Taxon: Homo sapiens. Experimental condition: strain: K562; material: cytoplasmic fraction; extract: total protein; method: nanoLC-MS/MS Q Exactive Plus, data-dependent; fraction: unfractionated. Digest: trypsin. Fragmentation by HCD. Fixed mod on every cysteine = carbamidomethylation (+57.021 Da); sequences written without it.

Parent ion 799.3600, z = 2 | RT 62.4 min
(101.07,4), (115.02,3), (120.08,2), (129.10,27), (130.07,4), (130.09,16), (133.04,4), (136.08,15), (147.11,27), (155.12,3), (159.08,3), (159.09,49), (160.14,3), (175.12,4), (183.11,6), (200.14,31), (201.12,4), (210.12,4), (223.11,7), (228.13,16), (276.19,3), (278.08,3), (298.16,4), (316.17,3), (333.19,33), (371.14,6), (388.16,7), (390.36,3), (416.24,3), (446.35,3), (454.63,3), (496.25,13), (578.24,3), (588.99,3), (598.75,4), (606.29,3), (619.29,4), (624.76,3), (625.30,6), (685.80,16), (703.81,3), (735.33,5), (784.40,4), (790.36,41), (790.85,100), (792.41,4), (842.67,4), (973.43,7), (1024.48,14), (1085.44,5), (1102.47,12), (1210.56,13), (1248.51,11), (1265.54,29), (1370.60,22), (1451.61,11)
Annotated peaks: 147.11 is y1+ | 333.19 is y2+ | 496.25 is y3+ | 625.30 is y4+ | 1024.48 is y8+ | 1210.56 is y9+ | 1370.60 is y10+ | 685.80 is y10++ | 735.33 is y11++ | 228.13 is b2+ | 388.16 is b3+ | 973.43 is b8+ | 1102.47 is b9+ | 1265.54 is b10+ | 1451.61 is b11+ | 129.10 is y1-H2O+ | 130.09 is y1-NH3+ | 316.17 is y2-NH3+ | 210.12 is b2-H2O+ | 371.14 is b3-NH3+ | 1085.44 is b9-NH3+ | 1248.51 is b10-NH3+ | 624.76 is b10-NH3++ | 101.07 is a1+ | 200.14 is a2+ | 790.36 is p-H2O++ | 790.85 is p-NH3++ | 133.04 is immonium C(cam) | 136.08 is immonium Y | 159.09 is immonium W
Interpretation: QVCWGARDEYWK (highly likely, 90%)
PTMs: only the fixed ones | Molecular formula: C72H100N20O20S | Calculated monoisotopic mass: 1596.7143 Da | Explained intensity: 85% | Organism: Homo sapiens | Order not fixed by the main ion series: G5-D8